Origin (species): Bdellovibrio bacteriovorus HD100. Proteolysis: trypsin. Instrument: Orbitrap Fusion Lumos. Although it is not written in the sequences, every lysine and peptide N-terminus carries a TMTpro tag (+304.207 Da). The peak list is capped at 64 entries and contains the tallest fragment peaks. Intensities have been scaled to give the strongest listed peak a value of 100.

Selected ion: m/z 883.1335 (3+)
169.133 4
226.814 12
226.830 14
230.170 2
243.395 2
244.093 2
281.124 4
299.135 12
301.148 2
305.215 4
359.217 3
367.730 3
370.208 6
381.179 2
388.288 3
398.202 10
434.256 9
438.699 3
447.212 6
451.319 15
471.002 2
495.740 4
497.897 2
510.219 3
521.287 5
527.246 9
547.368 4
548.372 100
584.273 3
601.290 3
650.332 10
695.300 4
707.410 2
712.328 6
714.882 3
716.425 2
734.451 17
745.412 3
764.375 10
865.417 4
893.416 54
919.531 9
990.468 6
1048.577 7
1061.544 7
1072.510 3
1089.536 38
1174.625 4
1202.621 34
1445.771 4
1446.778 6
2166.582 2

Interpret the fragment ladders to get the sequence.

With a charge of 3+, the precursor at m/z 883.1335 amounts to 2646.379 Da as a neutral molecule.

y series, reading in from the C-terminus, initial value water plus a proton (19.018):
y1 451.319: +432.301 = K(+304.21)
y2 548.372: +97.053 = P
y3 734.451: +186.079 = W
y5 919.531: +185.080 = a gap that could be A + N, or G + Q
y6 1048.577: +129.046 = E
y? 1445.771: +397.194 = an unassigned stretch
End of the y ladder to MH+: 1201.61 = an unassigned stretch

b series | from N-terminus | start H+ (1.007):
b1 434.256: +433.249 = E with the terminal +304.21
b2 521.287: +87.031 = S
b3 650.332: +129.045 = E
b4 764.375: +114.043 = N
b5 893.416: +129.041 = E
b6 990.468: +97.052 = P
b7 1089.536: +99.068 = V
b8 1202.621: +113.085 = L/I

Putting the steps together: ESENEPVL[397.194 Da]E[185.080 Da]WPK. This is not a full sequence. Leu and Ile weigh the same, so both are written L.

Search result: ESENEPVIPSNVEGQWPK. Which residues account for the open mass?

397.194 = PSNV (calculated 397.196)
185.080 = GQ (calculated 185.080)
Peptide mass: 2646.379 Da (calculated).

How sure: 99%
Matched peaks: 244.093 int. EN, 281.124 int. PSN-H2O, 299.135 int. PSN, 301.148 int. SNV, 305.215 intact tag, 359.217 y3-NH3++, 367.730 y3++, 398.202 int. PSNV, 434.256 b1, 451.319 y1, 521.287 b2, 527.246 int. PSNVE, 548.372 y2, 650.332 b3, 714.882 y10-NH3++, 734.451 y3, 764.375 b4, 865.417 a5, 893.416 b5, 919.531 y5, 990.468 b6, 1048.577 y6, 1061.544 a7, 1072.510 b7-NH3, 1089.536 b7, 1174.625 a8, 1202.621 b8, 1445.771 y10, 1446.778 y10 13C